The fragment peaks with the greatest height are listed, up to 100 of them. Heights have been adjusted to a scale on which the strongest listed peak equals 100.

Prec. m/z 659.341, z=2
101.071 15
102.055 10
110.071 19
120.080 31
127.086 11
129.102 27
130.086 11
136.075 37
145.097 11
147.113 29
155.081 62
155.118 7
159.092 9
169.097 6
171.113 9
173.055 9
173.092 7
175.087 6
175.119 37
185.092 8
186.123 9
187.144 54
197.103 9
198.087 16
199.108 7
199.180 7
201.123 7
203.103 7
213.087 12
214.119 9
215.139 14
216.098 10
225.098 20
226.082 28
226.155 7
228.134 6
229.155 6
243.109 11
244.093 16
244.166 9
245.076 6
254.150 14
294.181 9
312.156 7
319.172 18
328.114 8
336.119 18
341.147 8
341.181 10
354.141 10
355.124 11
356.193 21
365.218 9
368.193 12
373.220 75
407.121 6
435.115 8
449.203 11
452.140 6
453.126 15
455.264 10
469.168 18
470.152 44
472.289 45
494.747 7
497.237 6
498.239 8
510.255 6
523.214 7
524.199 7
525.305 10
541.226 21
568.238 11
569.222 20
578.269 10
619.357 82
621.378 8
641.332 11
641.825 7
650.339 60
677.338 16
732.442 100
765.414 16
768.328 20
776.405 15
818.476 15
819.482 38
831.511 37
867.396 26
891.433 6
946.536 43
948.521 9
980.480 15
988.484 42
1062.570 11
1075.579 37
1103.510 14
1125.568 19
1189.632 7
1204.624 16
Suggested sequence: QNEDVLFVPTR
Certainty: near certain
Calculated monoisotopic mass: 1316.6725 Da | Explained intensity: 47% | Bond coverage: 9 of 10 | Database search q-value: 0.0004 | Precursor neutral mass: 1316.667 Da | Specificity: one end was not made by the enzyme
Marked peaks:
101.071 → a1
102.055 → imm. E
120.080 → imm. F
171.113 → internal PT-CO
175.119 → y1
199.108 → internal PT
216.098 → internal NE-CO
225.098 → b2-H2O
226.082 → b2-NH3
243.109 → b2
244.093 → internal NE
245.076 → internal ED
354.141 → b3-H2O
355.124 → b3-NH3
356.193 → y3-NH3
373.220 → y3
455.264 → y4-NH3
469.168 → b4-H2O
470.152 → b4-NH3
472.289 → y4
568.238 → b5-H2O
569.222 → b5-NH3
619.357 → y5
650.339 → parent-H2O++
732.442 → y6
831.511 → y7
946.536 → y8
1075.579 → y9
1125.568 → b10-H2O
1189.632 → y10

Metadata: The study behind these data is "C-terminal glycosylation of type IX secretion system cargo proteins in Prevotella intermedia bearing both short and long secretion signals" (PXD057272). The sample under study is from Prevotella intermedia ATCC 25611 = DSM 20706. The sample: strain: ATCC 25611; medium: brain-heart infusion and tryptic soy broth with hemin, vitamin K and cysteine; time: 24 h growth. Cleavage enzyme: trypsin. Instrument of acquisition: Orbitrap Fusion Lumos.